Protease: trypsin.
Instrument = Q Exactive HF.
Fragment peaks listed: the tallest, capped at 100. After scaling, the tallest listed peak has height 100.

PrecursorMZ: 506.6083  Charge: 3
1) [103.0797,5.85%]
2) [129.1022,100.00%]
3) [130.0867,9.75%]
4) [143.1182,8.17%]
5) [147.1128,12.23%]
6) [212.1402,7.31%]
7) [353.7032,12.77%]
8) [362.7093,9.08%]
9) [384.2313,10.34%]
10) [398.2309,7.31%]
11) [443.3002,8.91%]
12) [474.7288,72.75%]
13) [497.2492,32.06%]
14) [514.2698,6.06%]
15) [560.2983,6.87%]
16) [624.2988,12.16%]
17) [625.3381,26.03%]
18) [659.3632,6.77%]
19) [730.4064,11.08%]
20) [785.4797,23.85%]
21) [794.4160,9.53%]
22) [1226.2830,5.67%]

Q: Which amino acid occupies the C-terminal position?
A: K (lysine).

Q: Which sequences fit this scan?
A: RPQDKVAVSDM(ox)KK
ID confidence: 99%

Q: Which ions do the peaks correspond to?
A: [(129.1022, "y1-H2O"), (130.0867, "y1-NH3"), (147.1128, "y1"), (353.7032, "b6-H2O 2+"), (362.7093, "b6 2+"), (398.2309, "b7 2+"), (497.2492, "b4"), (560.2983, "y10-NH3 2+"), (624.2988, "y5"), (625.3381, "b5"), (730.4064, "y7-CH4SO"), (794.4160, "y7")]